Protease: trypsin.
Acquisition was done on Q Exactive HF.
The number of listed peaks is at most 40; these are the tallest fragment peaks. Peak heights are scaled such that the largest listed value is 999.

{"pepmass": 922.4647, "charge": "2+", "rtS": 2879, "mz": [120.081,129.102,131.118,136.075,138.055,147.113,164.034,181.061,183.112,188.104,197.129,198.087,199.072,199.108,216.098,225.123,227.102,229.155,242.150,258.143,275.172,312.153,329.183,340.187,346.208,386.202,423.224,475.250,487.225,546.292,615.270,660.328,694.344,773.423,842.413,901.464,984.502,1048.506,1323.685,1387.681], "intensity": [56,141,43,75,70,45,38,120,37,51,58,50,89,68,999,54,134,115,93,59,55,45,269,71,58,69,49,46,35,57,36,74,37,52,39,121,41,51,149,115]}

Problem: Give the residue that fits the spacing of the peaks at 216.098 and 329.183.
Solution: A gap of 113.085 fits leucine or isoleucine (L/I), residue mass 113.084.

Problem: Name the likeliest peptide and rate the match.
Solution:
  SQLQPEIM[Oxidation]GALNAAEQK	99%

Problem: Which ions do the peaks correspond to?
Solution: b2 216.098 | b3 329.183 | y13-CH4SO 1323.685 | y1-H2O 129.102 | internal PE 227.102 | y9 901.464 | y13 1387.681 | internal QL 242.150 | b2-NH3 199.072 | y6 660.328 | internal PEI 340.187 | y3-H2O 386.202 | internal PE-CO 199.108 | y2-NH3 258.143 | y5 546.292 | y2 275.172 | y7 773.423 | y10 1048.506 | a2 188.104 | b2-H2O 198.087 | y4 475.250 | b3-NH3 312.153 | y1 147.113 | y13++ 694.344

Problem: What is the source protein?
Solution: Hydrophobic surface binding protein A-domain-containing protein (ALT_0314, A0AAN6BRX2, Aspergillus lentulus), residues 96 to 112.

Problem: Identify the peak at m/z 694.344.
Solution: What appears at m/z 694.344 is y13++, namely the last 13 residues (PEIMGALNAAEQK), charge 2+.

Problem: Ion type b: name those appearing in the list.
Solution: b2 and b3.

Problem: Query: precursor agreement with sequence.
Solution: By calculation the m/z is 922.4646, which means an error of +0.2 ppm.